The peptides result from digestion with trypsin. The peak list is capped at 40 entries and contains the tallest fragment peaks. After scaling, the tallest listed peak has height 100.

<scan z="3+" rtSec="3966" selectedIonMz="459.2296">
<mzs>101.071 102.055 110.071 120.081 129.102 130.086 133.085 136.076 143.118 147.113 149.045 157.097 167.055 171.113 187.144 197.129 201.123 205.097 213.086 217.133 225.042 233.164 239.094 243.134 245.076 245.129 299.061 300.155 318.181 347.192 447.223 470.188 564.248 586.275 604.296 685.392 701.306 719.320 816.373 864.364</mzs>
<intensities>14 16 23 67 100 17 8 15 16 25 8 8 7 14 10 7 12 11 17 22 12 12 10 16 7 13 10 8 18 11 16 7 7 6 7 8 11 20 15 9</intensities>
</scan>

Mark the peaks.
imm(Q) (101.071) | imm(E) (102.055) | imm(F) (120.081) | y1-H2O (129.102) | y1-NH3 (130.086) | y1 (147.113) | b2 (205.097) | int. GIE (300.155) | b3 (318.181) | y3 (347.192) | b4 (447.223) | int. PDEQ (470.188) | y5 (604.296) | y6-H2O (701.306) | y6 (719.320) | y7 (816.373)

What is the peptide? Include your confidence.
FGIEIPDEQAEK
Probability correct: 99%

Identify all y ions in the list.
y1, y3, y5, y6 and y7.

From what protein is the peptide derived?
Acyl carrier protein (acpP, A0AAN1JYG9, Helicobacter pylori), residues 126 to 137.

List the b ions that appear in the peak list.
b2, b3 and b4.